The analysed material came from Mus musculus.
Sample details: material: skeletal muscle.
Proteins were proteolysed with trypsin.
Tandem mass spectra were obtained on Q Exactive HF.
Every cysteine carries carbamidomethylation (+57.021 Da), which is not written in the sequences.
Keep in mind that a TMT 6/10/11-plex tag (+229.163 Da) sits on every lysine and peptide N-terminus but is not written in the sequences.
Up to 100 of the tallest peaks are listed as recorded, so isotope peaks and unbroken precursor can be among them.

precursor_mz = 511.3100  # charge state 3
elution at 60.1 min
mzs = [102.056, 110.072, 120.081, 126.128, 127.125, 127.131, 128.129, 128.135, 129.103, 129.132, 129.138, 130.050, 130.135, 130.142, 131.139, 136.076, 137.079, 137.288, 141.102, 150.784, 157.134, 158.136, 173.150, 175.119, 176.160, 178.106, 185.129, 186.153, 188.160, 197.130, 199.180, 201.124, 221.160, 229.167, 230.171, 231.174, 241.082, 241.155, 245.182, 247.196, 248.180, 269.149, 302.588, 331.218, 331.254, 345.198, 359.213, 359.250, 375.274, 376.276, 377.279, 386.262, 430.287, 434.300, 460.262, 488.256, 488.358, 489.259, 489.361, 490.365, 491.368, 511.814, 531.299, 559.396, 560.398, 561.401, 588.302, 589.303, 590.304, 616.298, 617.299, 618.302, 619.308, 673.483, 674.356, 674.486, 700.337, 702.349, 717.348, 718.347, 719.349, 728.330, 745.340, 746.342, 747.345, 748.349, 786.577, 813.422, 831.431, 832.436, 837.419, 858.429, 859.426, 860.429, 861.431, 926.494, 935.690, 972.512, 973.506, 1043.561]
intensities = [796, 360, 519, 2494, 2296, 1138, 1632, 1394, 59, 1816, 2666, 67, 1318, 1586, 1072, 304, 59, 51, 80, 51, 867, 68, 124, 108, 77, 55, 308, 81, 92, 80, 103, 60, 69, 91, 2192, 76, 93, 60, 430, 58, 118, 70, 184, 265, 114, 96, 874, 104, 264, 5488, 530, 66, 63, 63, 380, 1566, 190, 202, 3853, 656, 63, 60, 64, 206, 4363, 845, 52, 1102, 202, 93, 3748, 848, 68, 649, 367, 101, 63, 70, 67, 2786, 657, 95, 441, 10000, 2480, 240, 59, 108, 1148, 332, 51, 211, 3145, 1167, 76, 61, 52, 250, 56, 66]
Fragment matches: 376.276 -> y1 +K; 489.361 -> y2 +L; 245.182 -> y2(2+); 560.398 -> y3 +A; 673.483 -> y4 +I; 359.213 -> b1 +E; 488.256 -> b2 +E; 617.299 -> b3 +E; 746.342 -> b4 +E; 859.426 -> b5 +L; 972.512 -> b6 +I; 359.250 -> y1-NH3; 728.330 -> b4-H2O; 331.218 -> a1; 460.262 -> a2; 589.303 -> a3; 718.347 -> a4; 831.431 -> a5; 157.134 -> IA-CO internal; 185.129 -> IA internal; 102.056 -> imm E; 230.171 -> intact tag; 126.128 -> reporter; 127.125 -> reporter; 127.131 -> reporter; 128.129 -> reporter; 128.135 -> reporter; 129.132 -> reporter; 129.138 -> reporter; 130.135 -> reporter; 130.142 -> reporter; 131.139 -> reporter; 158.136 -> IA-CO internal iso1; 231.174 -> intact tag iso1; 377.279 -> y1 iso1; 489.259 -> b2 iso1; 490.365 -> y2 iso1; 491.368 -> y2 iso2; 561.401 -> y3 iso1; 590.304 -> a3 iso1; 618.302 -> b3 iso1; 619.308 -> b3 iso2; 674.486 -> y4 iso1; 719.349 -> a4 iso1; 747.345 -> b4 iso1; 748.349 -> b4 iso2; 832.436 -> a5 iso1; 860.429 -> b5 iso1; 861.431 -> b5 iso2
Candidate: EEEELIALK (highly likely, 90%)
Modified residues: only the fixed ones
Theoretical neutral mass: 1530.8911 Da
Mass error: +11.1 ppm
Explained intensity: 92%
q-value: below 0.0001
Order not shown by the fragments: none